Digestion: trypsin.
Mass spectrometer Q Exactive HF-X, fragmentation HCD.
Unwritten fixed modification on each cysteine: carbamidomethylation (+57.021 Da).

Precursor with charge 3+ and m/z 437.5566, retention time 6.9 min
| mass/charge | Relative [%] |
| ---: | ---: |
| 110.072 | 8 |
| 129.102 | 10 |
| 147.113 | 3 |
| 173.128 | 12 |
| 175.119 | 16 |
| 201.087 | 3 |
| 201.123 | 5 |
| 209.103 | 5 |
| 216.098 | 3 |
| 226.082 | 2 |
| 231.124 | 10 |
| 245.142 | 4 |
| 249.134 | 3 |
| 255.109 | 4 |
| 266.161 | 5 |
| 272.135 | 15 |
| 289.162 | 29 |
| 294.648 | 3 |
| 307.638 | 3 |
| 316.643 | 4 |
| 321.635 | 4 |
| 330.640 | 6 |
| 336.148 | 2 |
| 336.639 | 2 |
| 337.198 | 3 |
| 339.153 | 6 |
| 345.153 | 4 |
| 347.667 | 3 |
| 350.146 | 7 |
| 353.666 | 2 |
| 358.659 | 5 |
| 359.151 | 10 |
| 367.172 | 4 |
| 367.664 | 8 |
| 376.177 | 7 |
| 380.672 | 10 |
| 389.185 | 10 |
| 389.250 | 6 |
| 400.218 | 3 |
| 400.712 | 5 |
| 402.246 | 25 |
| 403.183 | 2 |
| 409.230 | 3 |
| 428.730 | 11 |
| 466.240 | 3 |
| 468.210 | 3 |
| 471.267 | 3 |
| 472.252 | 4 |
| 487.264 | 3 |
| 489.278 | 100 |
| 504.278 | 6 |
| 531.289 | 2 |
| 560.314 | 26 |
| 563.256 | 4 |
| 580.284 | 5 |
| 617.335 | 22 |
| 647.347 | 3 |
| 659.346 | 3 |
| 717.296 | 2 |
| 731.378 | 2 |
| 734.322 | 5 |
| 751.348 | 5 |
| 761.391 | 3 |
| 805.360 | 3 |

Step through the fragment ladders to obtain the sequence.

Neutral precursor mass: 1309.648 Da, from m/z 437.5566 at charge 3+.

We read the y series from the C-terminus, starting from water plus a proton (19.018):
y1 175.119: +156.101 = R
y2 289.162: +114.043 = N
y3 402.246: +113.084 = L/I
y4 489.278: +87.032 = S
y5 560.314: +71.036 = A
y6 617.335: +57.021 = G
y7 731.378: +114.043 = N
From the last y ion to the whole peptide (MH+): 579.28 = a gap (residues unknown)

From the N-terminus, the b series, with one proton (1.007) as its origin:
b2 266.161: +265.154 = a mass that would fit H + K
b3 337.198: +71.037 = A
b4 466.240: +129.042 = E
b5 580.284: +114.044 = N
b7 751.348: +171.064 = a mass that would fit G + N

Sequence with mass gaps: (265.154 Da)AENNGASLNR. L stands for leucine or isoleucine, which have the same mass.

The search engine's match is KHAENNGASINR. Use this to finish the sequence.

Gap 265.154 -> KH (265.154)
Calculated mass 1309.649 Da; observed 1309.648 Da.

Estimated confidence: 99%
Explained peaks:
489.278  y4
289.162  y2
560.314  y5
402.246  y3
617.335  y6
175.119  y1
272.135  y2-NH3
173.128  int SI-CO
110.072  immonium H
367.664  b7-NH3^2
376.177  b7^2
339.153  b6-NH3^2
209.103  int HA
266.161  b2
751.348  b7
734.322  b7-NH3
580.284  b5
201.123  int SI
367.172  b7-H2O^2
472.252  y4-NH3
563.256  b5-NH3
245.142  y4^2
347.667  b6^2
805.360  b8-NH3
337.198  b3
201.087  int AE
466.240  b4
216.098  int GAS
249.134  b2-NH3
471.267  y4-H2O
731.378  y7
403.183  b8-NH3^2